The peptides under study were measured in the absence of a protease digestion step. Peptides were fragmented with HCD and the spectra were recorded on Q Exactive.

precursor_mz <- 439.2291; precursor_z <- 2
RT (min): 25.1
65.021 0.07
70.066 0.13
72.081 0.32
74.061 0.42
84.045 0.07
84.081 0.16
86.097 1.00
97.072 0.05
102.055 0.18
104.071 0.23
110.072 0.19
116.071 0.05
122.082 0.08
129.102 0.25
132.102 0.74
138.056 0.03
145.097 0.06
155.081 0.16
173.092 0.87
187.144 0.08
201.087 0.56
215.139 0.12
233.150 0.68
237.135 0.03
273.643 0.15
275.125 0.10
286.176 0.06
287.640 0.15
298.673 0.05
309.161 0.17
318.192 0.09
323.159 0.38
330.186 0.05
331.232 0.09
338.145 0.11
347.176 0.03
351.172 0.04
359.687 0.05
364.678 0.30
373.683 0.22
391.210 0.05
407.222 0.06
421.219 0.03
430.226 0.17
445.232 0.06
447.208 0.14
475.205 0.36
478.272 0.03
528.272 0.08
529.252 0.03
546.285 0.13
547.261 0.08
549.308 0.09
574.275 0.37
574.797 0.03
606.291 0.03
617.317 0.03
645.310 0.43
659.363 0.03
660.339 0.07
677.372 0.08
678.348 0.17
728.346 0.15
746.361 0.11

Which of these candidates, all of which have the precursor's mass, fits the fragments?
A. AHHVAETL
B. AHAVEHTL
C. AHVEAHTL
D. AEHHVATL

Selected: D, AEHHVATL.

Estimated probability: 99%
Identified fragments:
imm. L/I: 86.097
a2+: 173.092
y1+: 132.102
y2+: 233.150
b2+: 201.087
b6+: 645.310
imm. T: 74.061
b6++: 323.159
b5+: 574.275
b4+: 475.205
imm. V: 72.081
b7-H2O++: 364.678
b7++: 373.683
imm. H: 110.072
imm. E: 102.055
parent-H2O++: 430.226
b7-H2O+: 728.346
b5++: 287.640
a4+: 447.208
y2-H2O+: 215.139
b7+: 746.361
b3+: 338.145
HH internal: 275.125
y6+: 677.372
imm. E-H2O: 84.045
y3-H2O+: 286.176
HHVA internal: 445.232
y6-H2O++: 330.186
a6+: 617.317
HV internal: 237.135
y6-H2O+: 659.363
Apparently also in the isolation window: AEEAM[Oxidation]KAL, charge 2, m/z 439.72; its peaks: y3+ 331.232, y4+ 478.272, y5+ 549.308, y6+ 678.348